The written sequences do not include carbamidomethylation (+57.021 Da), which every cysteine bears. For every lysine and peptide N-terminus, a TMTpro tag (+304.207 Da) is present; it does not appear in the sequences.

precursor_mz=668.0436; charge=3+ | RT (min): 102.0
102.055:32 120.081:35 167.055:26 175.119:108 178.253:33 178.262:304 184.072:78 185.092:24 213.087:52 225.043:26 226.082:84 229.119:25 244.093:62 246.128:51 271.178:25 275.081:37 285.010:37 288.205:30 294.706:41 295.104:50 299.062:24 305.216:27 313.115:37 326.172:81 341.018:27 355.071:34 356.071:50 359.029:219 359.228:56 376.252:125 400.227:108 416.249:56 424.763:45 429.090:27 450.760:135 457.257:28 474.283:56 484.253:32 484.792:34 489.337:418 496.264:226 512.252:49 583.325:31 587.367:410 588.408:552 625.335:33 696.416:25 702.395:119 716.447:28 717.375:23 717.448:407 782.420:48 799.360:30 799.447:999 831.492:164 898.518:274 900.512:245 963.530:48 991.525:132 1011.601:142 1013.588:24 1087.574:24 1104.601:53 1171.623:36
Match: ALVENCLVPDLWIR
Conf.: near certain
Next best: none in contention
Calculated monoisotopic mass: 2001.1042 Da; Precursor error: +2.4 ppm; Cleavages seen: 13 of 13; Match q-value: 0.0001; Protein: Spliceosome associated factor 3, U4/U6 recycling protein (Sart3, Q9JLI8); Taxon: Mus musculus; Precursor neutral mass: 2001.109 Da
What each peak is: 175.119 is y_1, 288.205 is y_2, 474.283 is y_3, 587.367 is y_4, 702.395 is y_5, 799.447 is y_6, 400.227 is y_6^2, 898.518 is y_7, 1011.601 is y_8, 1171.623 is y_9, 376.252 is b_1, 489.337 is b_2, 588.408 is b_3, 717.448 is b_4, 831.492 is b_5, 991.525 is b_6, 1104.601 is b_7, 271.178 is y_2-NH3, 457.257 is y_3-NH3, 782.420 is y_6-NH3, 1087.574 is b_7-NH3, 963.530 is a_6, 185.092 is int(PD-CO), 213.087 is int(PD), 226.082 is int(EN-H2O), 229.119 is int(VE), 244.093 is int(EN), 275.081 is int(NC), 326.172 is int(PDL), 512.252 is int(PDLW), 625.335 is int(PDLWI), 102.055 is imm E, 305.216 is tag ion

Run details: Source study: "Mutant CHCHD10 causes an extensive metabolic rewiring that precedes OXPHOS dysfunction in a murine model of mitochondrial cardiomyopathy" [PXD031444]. The sample comes from Mus musculus. Sample conditions: material: heart. The proteins were cleaved with trypsin. The measurements used Orbitrap Fusion Lumos as the mass spectrometer and HCD for fragmentation.